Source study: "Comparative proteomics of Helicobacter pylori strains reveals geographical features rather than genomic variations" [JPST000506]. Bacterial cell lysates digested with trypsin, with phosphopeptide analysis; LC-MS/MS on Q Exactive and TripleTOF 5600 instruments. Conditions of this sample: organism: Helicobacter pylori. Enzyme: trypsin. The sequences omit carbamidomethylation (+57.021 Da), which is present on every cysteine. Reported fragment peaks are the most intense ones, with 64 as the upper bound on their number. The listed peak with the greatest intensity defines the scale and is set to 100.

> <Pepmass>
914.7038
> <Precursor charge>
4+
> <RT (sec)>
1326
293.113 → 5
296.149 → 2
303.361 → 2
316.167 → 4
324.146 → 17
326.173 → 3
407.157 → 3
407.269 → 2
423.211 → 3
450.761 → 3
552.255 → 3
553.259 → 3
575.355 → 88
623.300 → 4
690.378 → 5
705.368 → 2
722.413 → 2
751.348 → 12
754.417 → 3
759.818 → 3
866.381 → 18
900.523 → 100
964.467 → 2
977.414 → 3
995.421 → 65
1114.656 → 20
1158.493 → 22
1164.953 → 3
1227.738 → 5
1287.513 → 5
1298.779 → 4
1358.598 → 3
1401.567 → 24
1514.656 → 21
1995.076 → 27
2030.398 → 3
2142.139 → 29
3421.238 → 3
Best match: HWVEAQDEYENLFCVVNSHAITLPIDPAFLK
Conf.: 0.99
Close rivals: n/a
Modifications: only the fixed ones
Elemental formula: C168H247N41O49S
Theoretical neutral mass: 3654.7817 Da
Intensity explained: 94%
Residues whose order the peaks leave open: H1-W2, C14-H19, T22-L23, P24-I25, P27-A28, F29-K31
Annotation: [(293.113, "EY internal"), (296.149, "a2"), (316.167, "PAF internal"), (324.146, "b2"), (326.173, "PID internal"), (407.157, "YEN internal"), (407.269, "y3"), (423.211, "b3"), (450.761, "y8 2+"), (552.255, "b4"), (575.355, "y5"), (623.300, "b5"), (690.378, "y6"), (751.348, "b6"), (866.381, "b7"), (900.523, "y8"), (977.414, "b8-H2O"), (995.421, "b8"), (1114.656, "y10"), (1158.493, "b9"), (1227.738, "y11"), (1287.513, "b10"), (1298.779, "y12"), (1401.567, "b11"), (1514.656, "b12"), (1995.076, "y18"), (2142.139, "y19")]